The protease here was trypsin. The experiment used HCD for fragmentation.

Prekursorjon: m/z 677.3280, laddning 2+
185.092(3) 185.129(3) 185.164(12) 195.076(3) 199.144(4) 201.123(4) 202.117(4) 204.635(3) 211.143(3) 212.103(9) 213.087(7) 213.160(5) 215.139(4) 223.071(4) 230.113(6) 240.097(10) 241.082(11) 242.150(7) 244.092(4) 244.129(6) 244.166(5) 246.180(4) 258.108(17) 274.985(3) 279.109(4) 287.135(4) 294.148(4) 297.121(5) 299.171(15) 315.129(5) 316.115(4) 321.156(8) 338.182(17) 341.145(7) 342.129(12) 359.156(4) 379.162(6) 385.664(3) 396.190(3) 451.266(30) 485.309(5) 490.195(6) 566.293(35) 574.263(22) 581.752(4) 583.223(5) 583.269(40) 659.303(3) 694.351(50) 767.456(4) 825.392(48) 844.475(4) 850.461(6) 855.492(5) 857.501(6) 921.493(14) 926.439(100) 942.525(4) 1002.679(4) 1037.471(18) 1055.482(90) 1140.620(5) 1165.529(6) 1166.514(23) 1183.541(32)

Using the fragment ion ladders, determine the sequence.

The precursor at m/z 677.3280 with charge 2+ has a neutral mass of 1352.641 Da.

The y-ion series, read from the C-terminus, with a start of 19.018 (water plus a proton):
y2 338.182: +319.164 = a gap that may be R + Y (this step gives no order)
y3 451.266: +113.084 = L/I
y4 566.293: +115.027 = D
y5 694.351: +128.058 = Q
y6 825.392: +131.041 = M
y7 926.439: +101.047 = T
y8 1055.482: +129.043 = E
y9 1183.541: +128.059 = Q
The gap from the last y ion to the whole peptide (MH+) is 170.11, which corresponds to a gap that may be A + V, or G + L/I (this step gives no order)

The steps fix [gap 170.11]QETMQDL[gap 319.164], where a mass stands for residues that they leave open. L = Leu or Ile.

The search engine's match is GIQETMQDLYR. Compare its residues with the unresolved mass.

The gap of 170.11 is GI, calculated 170.106.
The gap of 319.164 is YR, calculated 319.164.
Total: 1352.639 Da calculated, 1352.641 Da from the precursor.

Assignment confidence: 0.99
Peak labels: QE-CO internal at 230.11; QE-H2O internal at 240.10; IQ internal at 242.15; QD internal at 244.09; QE internal at 258.11; b3 at 299.17; y2-NH3 at 321.16; y2 at 338.18; QET-H2O internal at 341.15; QET internal at 359.16; y3 at 451.27; QETM internal at 490.20; y4 at 566.29; y9-H2O^2+ at 583.27; y5 at 694.35; y6 at 825.39; y7 at 926.44; y8-H2O at 1037.47; y8 at 1055.48; y9-H2O at 1165.53; y9-NH3 at 1166.51; y9 at 1183.54